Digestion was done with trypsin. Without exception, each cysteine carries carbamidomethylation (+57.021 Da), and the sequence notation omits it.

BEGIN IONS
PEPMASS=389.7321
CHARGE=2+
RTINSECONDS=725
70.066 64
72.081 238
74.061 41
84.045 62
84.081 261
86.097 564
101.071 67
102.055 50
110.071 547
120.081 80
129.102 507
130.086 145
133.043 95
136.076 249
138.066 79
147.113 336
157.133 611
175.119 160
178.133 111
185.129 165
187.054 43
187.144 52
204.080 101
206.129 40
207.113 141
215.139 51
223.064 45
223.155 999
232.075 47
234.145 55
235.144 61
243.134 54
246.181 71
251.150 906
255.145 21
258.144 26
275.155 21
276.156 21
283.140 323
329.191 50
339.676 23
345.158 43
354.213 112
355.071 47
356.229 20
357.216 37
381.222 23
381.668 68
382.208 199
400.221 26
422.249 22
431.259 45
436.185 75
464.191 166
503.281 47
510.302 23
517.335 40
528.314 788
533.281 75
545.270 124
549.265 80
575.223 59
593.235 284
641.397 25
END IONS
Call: HLPGQVK
Match confidence: 0.99
PTMs: none | Cleavages seen: 5 of 6 | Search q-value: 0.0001 | Observed mass: 777.450 Da
Ions assigned: y1 +K = 147.113, y2 +V = 246.181, y4 +GQ = 431.259, y5 +P = 528.314, y6 +L = 641.397, b2 +HL = 251.150, b5 +PGQ = 533.281, y1-H2O = 129.102, y1-NH3 = 130.086, y3-H2O = 356.229, y3-NH3 = 357.216, a2 = 223.155, precursor-NH3++ = 381.222, internal PGQ = 283.140, internal PGQV = 382.208, immonium P = 70.066, immonium V = 72.081, immonium Q-NH3 = 84.045, immonium K-NH3 = 84.081, immonium L/I = 86.097, immonium Q = 101.071, immonium H = 110.071